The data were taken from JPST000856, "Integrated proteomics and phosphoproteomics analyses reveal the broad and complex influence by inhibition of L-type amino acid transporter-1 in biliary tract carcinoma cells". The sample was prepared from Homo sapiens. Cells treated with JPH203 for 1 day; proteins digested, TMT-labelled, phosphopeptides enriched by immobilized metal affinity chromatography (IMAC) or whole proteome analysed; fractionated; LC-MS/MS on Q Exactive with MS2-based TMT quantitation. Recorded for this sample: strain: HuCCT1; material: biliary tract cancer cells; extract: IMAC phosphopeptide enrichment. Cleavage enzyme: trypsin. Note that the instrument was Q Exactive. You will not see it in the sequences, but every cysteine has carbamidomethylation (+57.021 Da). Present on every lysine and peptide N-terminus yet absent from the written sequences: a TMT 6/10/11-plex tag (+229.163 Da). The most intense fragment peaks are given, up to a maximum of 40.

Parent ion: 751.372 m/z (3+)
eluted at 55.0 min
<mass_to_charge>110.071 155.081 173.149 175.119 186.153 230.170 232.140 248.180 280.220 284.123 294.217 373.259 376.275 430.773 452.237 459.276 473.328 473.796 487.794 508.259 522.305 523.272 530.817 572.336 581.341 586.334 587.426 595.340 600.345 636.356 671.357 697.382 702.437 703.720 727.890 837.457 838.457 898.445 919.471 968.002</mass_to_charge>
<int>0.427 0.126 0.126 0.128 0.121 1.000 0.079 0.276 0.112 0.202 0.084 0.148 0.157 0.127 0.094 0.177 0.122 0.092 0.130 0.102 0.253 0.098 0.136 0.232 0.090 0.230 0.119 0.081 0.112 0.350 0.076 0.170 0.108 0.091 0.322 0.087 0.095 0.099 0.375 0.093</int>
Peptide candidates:
- KWSNS[Phospho]QPADLAHM[Oxidation]GR - almost certain
Modified residues: phosphorylation on S5 and oxidation on M13
Chemical formula: C88[13C]8H153N26[15N]2O30PS
Monoisotopic mass: 2251.0975 Da
Share of listed intensity explained: 57%
Bonds covered: 5 of 14
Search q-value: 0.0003
Measured neutral mass: 2251.094 Da
Residues the ladder does not order: W2-S3, S5-M13
Interpreted peaks: 230.170: tag ion, 110.071: imm. H, 919.471: y9-CH4SO, 636.356: y6-CH4SO, 727.890: b9-H3PO4++, 522.305: b5-H3PO4++, 586.334: b6-H3PO4++, 284.123: int. PAD, 487.794: b4++, 175.119: y1, 430.773: b3++, 587.426: b1, 523.272: y5-CH4SO, 452.237: y4-CH4SO, 294.217: b1++, 232.140: y2